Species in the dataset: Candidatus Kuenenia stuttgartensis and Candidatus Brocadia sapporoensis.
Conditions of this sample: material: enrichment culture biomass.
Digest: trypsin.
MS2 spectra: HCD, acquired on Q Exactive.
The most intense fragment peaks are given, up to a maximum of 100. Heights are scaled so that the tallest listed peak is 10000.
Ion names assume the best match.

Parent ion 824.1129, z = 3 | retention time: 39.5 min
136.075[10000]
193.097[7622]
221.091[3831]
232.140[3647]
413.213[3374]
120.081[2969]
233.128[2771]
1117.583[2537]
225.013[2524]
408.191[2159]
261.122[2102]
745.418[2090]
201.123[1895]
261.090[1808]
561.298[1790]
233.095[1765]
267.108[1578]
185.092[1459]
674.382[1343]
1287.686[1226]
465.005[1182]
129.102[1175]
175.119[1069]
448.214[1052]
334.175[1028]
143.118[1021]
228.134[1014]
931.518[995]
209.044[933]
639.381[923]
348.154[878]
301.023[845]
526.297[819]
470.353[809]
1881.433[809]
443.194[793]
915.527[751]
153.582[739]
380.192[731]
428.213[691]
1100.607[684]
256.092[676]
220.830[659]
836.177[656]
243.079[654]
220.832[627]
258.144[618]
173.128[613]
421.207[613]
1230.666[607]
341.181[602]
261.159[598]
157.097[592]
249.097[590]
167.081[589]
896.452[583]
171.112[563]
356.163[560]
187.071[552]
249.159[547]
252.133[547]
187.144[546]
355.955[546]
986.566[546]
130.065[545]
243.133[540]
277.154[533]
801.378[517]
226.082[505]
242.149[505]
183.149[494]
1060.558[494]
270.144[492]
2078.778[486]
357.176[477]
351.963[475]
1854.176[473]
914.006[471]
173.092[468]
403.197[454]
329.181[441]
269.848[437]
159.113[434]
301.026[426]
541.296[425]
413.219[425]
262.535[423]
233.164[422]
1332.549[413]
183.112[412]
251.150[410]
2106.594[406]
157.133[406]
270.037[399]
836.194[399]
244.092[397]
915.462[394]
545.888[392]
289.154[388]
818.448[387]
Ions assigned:
232.140 y2
1117.583 y11
745.418 y7
261.090 b2
561.298 y5
233.095 a2
674.382 y6
1287.686 y13
175.119 y1
448.214 y4
228.134 internal GLG
931.518 y9
443.194 b4-H2O
243.079 b2-H2O
258.144 internal SVA
1230.666 y12
341.181 internal PTAA
896.452 b9-H2O
356.163 b3-H2O
252.133 internal PTA-H2O
801.378 b8
1060.558 y10
270.144 internal PTA
357.176 internal SPTA
329.181 y6-NH3²⁺
Best hit: EMLSPTAALVGLGLGESVALITDGR (99%)
Modifications: none
Chemical formula: C107H184N28O36S
Precursor mass error: +0.8 ppm
Share of listed intensity explained: 26%
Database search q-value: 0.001
Source protein: Dihydroxy-acid dehydratase (IlvD, Q1Q7H4)
Position in protein: 442-466
Residues the ladder does not order: E1-M2, L3-A8, L9-L12, S17-V18, T22-D23